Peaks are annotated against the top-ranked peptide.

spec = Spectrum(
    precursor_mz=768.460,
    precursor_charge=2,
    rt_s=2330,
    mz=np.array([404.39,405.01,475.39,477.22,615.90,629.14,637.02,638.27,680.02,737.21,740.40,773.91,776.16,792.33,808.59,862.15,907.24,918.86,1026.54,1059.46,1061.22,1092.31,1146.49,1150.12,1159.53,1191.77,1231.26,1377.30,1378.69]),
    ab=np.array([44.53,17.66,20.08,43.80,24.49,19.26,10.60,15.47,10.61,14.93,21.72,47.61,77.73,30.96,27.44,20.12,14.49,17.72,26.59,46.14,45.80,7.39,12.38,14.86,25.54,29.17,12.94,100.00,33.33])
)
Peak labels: y9 (1059.46), b2 (477.22), y5 (629.14), b4 (737.21), b6 (907.24)
Leading candidate: [+304.2054]-GDLFAVLEIVR
Estimated probability: 98%
Modified residues: an iTRAQ 8-plex tag on the N-terminus
Formula: C64[13C]7H118N17[15N]O19
Explained intensity: 17%
Precursor neutral mass: 1534.905 Da
Order not shown by the fragments: G1-D2, L3-F4, A5-V6, L7-R11

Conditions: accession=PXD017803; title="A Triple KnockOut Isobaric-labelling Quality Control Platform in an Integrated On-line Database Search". The biological source of the sample is Saccharomyces cerevisiae. Peptides were produced with trypsin as the protease. Peptide fragmentation: CID. Expect fragment mass errors of up to 0.5 m/z.